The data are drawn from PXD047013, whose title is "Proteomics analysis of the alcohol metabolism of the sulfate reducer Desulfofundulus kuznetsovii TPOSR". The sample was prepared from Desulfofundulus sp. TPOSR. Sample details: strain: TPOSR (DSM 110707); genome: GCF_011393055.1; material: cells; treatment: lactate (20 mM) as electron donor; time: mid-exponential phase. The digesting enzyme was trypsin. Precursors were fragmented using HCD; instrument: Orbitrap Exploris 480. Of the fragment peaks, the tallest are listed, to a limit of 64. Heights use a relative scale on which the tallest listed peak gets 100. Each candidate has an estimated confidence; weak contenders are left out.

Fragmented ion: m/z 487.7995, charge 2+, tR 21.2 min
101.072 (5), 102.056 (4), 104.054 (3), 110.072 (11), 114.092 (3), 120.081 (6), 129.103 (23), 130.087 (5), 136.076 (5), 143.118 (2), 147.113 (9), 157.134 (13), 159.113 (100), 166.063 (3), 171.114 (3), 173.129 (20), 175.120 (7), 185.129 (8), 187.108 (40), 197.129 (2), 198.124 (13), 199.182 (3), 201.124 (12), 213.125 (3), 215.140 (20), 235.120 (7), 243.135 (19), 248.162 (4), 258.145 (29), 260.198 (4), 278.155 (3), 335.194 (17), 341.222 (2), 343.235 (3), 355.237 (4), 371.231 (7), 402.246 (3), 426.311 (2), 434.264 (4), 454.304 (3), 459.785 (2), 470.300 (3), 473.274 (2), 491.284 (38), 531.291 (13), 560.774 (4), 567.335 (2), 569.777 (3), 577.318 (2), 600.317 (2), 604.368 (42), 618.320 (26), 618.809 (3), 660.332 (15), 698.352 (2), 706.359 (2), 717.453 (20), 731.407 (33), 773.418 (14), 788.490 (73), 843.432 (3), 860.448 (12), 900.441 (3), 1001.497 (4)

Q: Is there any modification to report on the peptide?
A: None.

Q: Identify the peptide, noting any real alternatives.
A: SVALIGVSTK 99%

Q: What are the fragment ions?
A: {"y1-H2O": 129.103, "y1-NH3": 130.087, "internal VA-CO": 143.118, "y1": 147.113, "internal AL-CO": 157.134, "a2": 159.113, "internal VA": 171.114, "internal AL": 185.129, "b2": 187.108, "y2": 248.162, "b3": 258.145, "y3": 335.194, "a4": 343.235, "internal ALIG": 355.237, "b4": 371.231, "y4": 434.264, "y5-H2O": 473.274, "y5": 491.284, "y6": 604.368, "y7": 717.453, "y8": 788.490}

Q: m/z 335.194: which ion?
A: It is y3 at m/z 335.194: the last 3 residues (STK), charge 1+.

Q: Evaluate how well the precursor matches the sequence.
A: The mass error is +3.7 ppm, as the calculated m/z is 487.7977.